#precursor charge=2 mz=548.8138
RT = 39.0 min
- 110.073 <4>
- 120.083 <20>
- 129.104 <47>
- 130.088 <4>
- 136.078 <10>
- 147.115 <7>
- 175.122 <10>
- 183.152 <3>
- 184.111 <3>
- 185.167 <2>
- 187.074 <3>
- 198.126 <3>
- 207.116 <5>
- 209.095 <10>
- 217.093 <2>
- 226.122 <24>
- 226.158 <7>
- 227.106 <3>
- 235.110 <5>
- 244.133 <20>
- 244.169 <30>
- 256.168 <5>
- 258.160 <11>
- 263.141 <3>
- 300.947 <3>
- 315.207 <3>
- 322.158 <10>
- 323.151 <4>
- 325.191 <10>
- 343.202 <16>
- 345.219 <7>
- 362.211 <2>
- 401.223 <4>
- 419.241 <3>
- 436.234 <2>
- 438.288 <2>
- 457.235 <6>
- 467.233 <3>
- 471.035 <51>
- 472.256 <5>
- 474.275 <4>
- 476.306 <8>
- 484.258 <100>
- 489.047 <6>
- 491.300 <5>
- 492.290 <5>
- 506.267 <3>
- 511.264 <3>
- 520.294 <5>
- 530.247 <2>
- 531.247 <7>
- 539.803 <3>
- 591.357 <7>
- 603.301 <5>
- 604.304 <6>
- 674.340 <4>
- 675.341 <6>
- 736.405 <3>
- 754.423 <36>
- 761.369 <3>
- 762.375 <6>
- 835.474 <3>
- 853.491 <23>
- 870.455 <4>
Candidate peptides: {"DKVYVFTPK": "99%"}
Mods: none; Theoretical neutral mass: 1095.5964 Da; Matched intensity: 48%; Stretches of unproven order: none
Explained peaks: y1 147.115 | y2 244.169 | y3 345.219 | y4 492.290 | y5 591.357 | y6 754.423 | y7 853.491 | y8²⁺ 491.300 | b2 244.133 | b3 343.202 | b4 506.267 | y1-H2O 129.104 | y1-NH3 130.088 | y2-H2O 226.158 | y4-H2O 474.275 | y7-H2O 835.474 | b2-H2O 226.122 | b2-NH3 227.106 | b3-H2O 325.191 | a3 315.207 | p-H2O²⁺ 539.803 | internal VYV 362.211 | internal YVFT 511.264 | immonium F 120.083 | immonium Y 136.078

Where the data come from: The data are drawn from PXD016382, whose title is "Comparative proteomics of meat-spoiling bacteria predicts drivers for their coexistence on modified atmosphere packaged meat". Experimental condition: material: bacterial cells; medium: meat simulation medium; time: exponential growth phase. Proteins were proteolysed with trypsin. Instrument and fragmentation method: Q Exactive HF-X, HCD.